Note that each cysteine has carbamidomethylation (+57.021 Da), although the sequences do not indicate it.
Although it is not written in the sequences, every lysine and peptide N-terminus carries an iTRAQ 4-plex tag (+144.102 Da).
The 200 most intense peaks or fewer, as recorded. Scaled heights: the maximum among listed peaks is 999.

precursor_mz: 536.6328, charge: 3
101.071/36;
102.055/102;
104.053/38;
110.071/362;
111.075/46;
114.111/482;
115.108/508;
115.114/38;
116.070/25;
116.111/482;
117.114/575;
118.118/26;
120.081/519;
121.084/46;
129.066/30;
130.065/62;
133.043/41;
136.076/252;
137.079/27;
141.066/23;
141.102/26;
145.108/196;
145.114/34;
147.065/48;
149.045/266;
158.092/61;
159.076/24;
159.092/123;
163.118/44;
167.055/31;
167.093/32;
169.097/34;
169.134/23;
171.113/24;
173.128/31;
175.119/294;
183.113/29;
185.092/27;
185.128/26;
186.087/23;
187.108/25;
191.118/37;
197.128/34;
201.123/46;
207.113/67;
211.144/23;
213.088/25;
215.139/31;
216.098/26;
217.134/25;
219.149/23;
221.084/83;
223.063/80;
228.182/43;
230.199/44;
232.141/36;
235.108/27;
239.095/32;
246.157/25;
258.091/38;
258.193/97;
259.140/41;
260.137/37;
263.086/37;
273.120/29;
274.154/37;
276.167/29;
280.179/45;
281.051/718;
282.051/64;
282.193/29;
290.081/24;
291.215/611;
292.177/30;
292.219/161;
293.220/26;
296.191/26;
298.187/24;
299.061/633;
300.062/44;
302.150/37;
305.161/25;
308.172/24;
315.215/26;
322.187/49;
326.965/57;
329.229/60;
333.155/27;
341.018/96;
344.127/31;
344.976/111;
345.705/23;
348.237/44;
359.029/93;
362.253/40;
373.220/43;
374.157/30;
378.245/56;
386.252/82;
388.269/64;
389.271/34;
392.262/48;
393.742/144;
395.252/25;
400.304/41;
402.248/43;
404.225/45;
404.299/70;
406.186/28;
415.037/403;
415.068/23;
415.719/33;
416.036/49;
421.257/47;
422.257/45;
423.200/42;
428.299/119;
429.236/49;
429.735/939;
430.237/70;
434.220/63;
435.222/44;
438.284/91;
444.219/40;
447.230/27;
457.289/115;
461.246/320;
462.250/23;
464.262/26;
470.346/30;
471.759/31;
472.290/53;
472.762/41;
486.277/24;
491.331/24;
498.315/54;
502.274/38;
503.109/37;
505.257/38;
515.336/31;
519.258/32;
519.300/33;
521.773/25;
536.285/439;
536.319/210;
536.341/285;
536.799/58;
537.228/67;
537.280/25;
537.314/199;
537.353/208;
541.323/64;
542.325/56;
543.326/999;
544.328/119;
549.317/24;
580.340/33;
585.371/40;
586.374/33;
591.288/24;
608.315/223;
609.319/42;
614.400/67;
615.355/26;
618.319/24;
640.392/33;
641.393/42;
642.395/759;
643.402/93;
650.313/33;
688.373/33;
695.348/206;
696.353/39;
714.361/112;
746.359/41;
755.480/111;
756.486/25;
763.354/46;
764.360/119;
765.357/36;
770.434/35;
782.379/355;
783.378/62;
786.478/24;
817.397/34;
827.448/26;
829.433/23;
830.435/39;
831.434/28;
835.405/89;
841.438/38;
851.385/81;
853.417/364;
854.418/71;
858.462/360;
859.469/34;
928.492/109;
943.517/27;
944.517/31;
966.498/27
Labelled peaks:
ion	m/z
y1 +R	175.119
y2 +T	276.167
y3 +Q	404.225
y4 +G	461.246
y5 +F	608.315
y6 +S	695.348
y7 +S	782.379
y8 +A	853.417
y9 +I	966.498
b1 +L	258.193
b2 +A	329.229
b3 +V	428.299
b4 +D	543.326
b5 +V	642.395
b6 +I	755.480
y1-NH3	158.092
y2-NH3	259.140
y4-NH3	444.219
y5-NH3	591.288
y8-H2O	835.405
a1	230.199
a3	400.304
a5	614.400
int(FGQ)	333.155
imm Q	101.071
imm F	120.081
whole tag	145.108
reporter	114.111
reporter	115.108
reporter	115.114
reporter	116.111
reporter	117.114
reporter 13C	118.118
imm F 13C	121.084
y4 13C	462.250
b4 13C	544.328
y5 13C	609.319
b5 13C	643.402
y6 13C	696.353
b6 13C	756.486
y7 13C	783.378
y8 13C	854.418
Call: LAVDVIASSFGQTR
Certainty: secure, 99%
Lower-ranked matches: nothing close
Chemical formula: C68[13C]3H118N19[15N]O22
Calculated mass: 1606.8801 Da
Precursor error: -2.2 ppm
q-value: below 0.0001

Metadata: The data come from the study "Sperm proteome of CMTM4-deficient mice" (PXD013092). Sample species: Mus musculus. Sample conditions: material: sperm; itraq mix: Cmtm4 knockout and wild type. Protease: trypsin. These spectra were measured on Q Exactive.